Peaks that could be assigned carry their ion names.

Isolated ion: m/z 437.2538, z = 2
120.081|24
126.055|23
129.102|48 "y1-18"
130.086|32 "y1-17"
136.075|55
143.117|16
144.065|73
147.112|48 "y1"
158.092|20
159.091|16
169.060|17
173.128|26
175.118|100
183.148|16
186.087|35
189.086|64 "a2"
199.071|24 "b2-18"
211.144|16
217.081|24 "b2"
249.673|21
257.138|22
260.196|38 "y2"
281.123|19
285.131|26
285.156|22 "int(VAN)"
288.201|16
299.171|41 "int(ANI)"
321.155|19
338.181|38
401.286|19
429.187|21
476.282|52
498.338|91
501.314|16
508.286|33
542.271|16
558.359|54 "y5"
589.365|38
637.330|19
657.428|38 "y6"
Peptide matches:
1) DTVANILK | 0.95
PTMs: none; Calculated monoisotopic mass: 872.4967 Da; Error: -4.2 ppm; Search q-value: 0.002; Organism: Mus musculus; Precursor neutral mass: 872.493 Da; Order not shown by the fragments: D1-T2, A4-I6

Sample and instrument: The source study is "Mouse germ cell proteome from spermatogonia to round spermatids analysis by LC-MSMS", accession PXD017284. The sample was prepared from Mus musculus. Recorded for this sample: material: male germ cells; fraction: fraction 2. Protease used: trypsin. MS instrument: Q Exactive HF | fragmentation: HCD.